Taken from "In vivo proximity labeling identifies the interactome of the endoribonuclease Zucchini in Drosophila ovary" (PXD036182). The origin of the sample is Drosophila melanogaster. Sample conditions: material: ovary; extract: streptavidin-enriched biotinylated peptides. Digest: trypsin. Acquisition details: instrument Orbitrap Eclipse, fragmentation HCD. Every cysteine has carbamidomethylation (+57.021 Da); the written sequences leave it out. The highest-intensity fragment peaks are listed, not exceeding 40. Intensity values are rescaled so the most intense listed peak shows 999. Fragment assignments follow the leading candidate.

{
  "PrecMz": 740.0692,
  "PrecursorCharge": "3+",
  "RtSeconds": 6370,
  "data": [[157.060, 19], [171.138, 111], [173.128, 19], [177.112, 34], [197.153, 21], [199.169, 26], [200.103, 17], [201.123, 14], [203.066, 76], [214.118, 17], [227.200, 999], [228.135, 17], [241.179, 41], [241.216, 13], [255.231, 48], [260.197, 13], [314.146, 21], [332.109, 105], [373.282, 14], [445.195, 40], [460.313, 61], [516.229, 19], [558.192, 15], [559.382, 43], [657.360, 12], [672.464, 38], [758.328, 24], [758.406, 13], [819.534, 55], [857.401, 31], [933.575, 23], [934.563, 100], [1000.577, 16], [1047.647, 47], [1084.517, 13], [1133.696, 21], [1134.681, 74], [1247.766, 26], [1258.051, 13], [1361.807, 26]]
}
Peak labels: 203.066 b2+; 260.197 y2+; 314.146 int(AQN); 332.109 b3+; 373.282 y3+; 445.195 b4+; 460.313 y4+; 516.229 b5+; 559.382 y5+; 672.464 y6+; 758.328 b7+; 819.534 y7+; 857.401 b8+; 934.563 y8+; 1047.647 y9+; 1084.517 b10+; 1134.681 y10+; 1247.766 y11+; 1361.807 y12+
Peptide: SDELAQNVNLSIN[+0.9840]FLVSLLK
Match confidence: 0.98
Molecular formula: C99H164N24O33 | Monoisotopic mass: 2217.1893 Da | Precursor mass error: -1.6 ppm | Bond coverage: 16 of 19 | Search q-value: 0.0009 | From protein: Large ribosomal subunit protein uL1 (RpL10Ab, Q9VTP4) | Protein's organism: Drosophila melanogaster | Order taken from the database: S1-D2, Q6-N7, L19-K20